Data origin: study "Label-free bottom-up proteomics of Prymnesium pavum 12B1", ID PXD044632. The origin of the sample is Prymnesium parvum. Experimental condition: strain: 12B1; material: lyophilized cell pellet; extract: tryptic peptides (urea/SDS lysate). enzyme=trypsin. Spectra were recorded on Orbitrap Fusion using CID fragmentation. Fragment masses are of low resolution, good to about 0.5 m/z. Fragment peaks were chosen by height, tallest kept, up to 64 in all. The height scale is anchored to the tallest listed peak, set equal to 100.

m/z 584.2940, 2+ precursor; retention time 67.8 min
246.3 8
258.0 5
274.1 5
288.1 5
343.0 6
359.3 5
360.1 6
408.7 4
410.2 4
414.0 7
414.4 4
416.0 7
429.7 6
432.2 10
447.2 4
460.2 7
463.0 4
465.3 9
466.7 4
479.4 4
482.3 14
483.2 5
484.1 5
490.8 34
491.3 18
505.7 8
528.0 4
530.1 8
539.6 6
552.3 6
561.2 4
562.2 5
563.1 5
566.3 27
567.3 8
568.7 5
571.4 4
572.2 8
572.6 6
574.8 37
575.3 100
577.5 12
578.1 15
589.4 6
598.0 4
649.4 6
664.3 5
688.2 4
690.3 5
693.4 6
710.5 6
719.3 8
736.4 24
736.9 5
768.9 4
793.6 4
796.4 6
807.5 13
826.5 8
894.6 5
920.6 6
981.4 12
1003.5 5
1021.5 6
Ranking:
1) ADSSAFETIVK: 0.99
PTMs: none; Theoretical neutral mass: 1166.5819 Da; Backbone bonds with an ion: 9 of 10; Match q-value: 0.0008; Precursor neutral mass: 1166.573 Da; Residues whose order the peaks leave open: A1-D2
Explained peaks: y2 246.3; b3 274.1; y3 359.3; b5 432.2; y4 460.2; y9-H2O++ 482.3; y9++ 491.3; b6-H2O 561.2; y5-H2O 571.4; p-H2O++ 575.3; y5 589.4; b7-H2O 690.3; y6 736.4; y7 807.5; y8 894.6; y9 981.4; b10-H2O 1003.5; b10 1021.5